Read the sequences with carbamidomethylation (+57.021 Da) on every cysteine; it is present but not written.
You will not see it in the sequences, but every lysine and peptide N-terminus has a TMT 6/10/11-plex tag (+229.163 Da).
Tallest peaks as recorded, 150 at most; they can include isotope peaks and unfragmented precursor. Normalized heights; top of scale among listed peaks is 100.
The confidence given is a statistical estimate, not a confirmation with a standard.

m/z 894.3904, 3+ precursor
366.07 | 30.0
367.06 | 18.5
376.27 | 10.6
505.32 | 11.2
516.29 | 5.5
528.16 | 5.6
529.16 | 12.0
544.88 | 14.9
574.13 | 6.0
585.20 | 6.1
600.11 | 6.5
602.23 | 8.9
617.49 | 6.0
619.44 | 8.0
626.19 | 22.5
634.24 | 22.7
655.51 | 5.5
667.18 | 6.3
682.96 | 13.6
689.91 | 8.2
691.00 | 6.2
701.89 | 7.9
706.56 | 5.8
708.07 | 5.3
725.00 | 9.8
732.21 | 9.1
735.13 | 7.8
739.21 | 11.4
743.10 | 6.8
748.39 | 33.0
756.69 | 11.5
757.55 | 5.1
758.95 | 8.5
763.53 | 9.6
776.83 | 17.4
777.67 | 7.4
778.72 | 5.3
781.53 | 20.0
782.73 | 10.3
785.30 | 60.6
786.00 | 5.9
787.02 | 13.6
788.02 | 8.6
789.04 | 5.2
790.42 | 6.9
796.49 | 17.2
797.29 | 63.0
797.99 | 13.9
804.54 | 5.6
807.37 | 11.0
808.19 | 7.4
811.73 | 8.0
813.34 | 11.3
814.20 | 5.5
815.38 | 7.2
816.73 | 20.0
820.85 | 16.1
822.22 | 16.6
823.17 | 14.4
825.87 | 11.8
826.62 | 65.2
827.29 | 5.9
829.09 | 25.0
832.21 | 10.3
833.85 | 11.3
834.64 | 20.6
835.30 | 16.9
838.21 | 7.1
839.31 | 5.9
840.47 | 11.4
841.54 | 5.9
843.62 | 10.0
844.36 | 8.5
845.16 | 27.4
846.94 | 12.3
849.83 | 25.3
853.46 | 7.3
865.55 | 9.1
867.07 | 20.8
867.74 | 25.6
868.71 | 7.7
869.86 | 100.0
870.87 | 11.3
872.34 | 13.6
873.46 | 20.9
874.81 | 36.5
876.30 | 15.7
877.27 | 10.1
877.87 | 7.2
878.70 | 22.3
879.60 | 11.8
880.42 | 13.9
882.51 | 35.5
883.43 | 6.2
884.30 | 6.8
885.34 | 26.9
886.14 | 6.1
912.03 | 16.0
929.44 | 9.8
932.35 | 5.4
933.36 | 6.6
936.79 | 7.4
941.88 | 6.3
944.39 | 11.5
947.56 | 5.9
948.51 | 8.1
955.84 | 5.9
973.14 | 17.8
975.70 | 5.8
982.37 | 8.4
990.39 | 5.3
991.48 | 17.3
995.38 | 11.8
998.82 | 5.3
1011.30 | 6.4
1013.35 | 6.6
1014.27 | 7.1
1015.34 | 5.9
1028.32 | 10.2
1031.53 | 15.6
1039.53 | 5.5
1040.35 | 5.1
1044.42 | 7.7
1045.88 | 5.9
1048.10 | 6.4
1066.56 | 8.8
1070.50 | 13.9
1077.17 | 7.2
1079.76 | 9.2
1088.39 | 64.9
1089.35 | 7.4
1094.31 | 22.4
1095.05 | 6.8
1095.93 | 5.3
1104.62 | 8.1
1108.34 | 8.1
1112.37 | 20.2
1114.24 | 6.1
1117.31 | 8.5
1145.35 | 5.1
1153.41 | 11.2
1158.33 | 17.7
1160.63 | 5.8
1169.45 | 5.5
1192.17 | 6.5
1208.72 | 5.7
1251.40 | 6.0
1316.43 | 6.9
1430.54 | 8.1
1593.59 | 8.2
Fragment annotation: 1088.39 y7; 797.29 b5 or b12++; 785.30 y11++; 748.39 b12-H3PO4++; 885.34 y13++; 634.24 y3; 626.19 y8++; 1094.31 b8-H2O or y17-H2O++; 1112.37 b8; 991.48 y15++; 835.30 y12++; 1031.53 y6; 544.88 y7++; 825.87 b13++ or y12-H2O++; 756.69 y10++; 944.39 y5; 505.32 y2 or a3; 1153.41 b18++ or y18++; 376.27 y1; 602.23 b4-H3PO4; 1593.59 b12; 1430.54 b11; 1089.35 y7 isotope; 1316.43 b10; 884.30 a6; 585.20 b9++; 1251.40 y8; 1169.45 b9
Proposed peptide: M[Oxidation]VGS[Phospho]PDTVGM[Oxidation]NYGSYM[Oxidation]EEK
Probability: 80%
Also possible: M[Oxidation]VGSPDT[Phospho]VGM[Oxidation]NYGSYM[Oxidation]EEK (20%)
The peaks do not settle the modification site.
Source protein: Transcriptional regulator ERG (ERG, P11308)
Species: Homo sapiens
Precursor neutral mass: 2680.149 Da

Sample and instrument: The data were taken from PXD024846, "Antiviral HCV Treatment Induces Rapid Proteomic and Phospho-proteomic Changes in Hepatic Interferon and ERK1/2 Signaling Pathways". The material is from Homo sapiens. Sample details: material: liver biopsy; clinical group: chronic hepatitis C virus infection; treatment: before and after direct-acting antiviral therapy mixed in TMT plex. Data acquired on Orbitrap Fusion. Fragment tolerance: 0.5 m/z.